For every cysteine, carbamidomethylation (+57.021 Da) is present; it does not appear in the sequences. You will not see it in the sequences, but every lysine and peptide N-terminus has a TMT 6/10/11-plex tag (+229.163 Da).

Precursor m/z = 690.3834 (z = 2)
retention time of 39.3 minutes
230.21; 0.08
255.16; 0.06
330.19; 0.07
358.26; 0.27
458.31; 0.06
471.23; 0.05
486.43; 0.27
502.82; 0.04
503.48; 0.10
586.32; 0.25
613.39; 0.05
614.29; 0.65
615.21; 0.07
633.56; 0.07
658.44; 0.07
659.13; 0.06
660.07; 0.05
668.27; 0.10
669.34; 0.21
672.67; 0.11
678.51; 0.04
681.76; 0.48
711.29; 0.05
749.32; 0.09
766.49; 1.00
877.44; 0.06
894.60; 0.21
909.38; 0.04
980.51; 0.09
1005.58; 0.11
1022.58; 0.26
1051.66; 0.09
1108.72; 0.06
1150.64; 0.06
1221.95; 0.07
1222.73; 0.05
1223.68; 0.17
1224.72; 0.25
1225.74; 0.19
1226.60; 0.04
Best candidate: QQQPPTAAGPR [99%]
Modified residues: only the fixed ones; Chemical formula: C56[13C]4H99N18[15N]O18; Calculated monoisotopic mass: 1378.7520 Da; Share of listed intensity explained: 75%; Cleavages seen: 8 of 10; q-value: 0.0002; Source protein: Pre-mRNA-processing factor 39 (PAPYR_997, A0ABQ8UTA6); Taxon: Paratrimastix pyriformis; Measured neutral mass: 1378.752 Da; Stretches of unproven order: P5-T6, P10-R11
Fragment ions: 766.49 -> y8; 614.29 -> b3; 681.76 -> precursor-H2O²⁺; 486.43 -> b2; 358.26 -> b1; 1022.58 -> y10; 586.32 -> a3; 894.60 -> y9; 669.34 -> y7; 1005.58 -> y10-NH3; 749.32 -> y8-NH3; 980.51 -> b7; 1051.66 -> b8; 330.19 -> a1; 615.21 -> b3 M+1; 877.44 -> y9-NH3; 458.31 -> a2; 255.16 -> y2-NH3; 1108.72 -> b9; 711.29 -> b4; 471.23 -> y5; 909.38 -> b6; 502.82 -> y10-H2O²⁺

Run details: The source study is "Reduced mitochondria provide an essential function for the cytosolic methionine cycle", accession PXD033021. Sample organism: Paratrimastix pyriformis. The sample: material: cells; tmt channels: differential centrifugation subcellular fractions (LOPIT). The digest was prepared with trypsin. Which instrument and fragmentation? Orbitrap Fusion and CID. The fragment scans are low resolution (about ±0.5 m/z).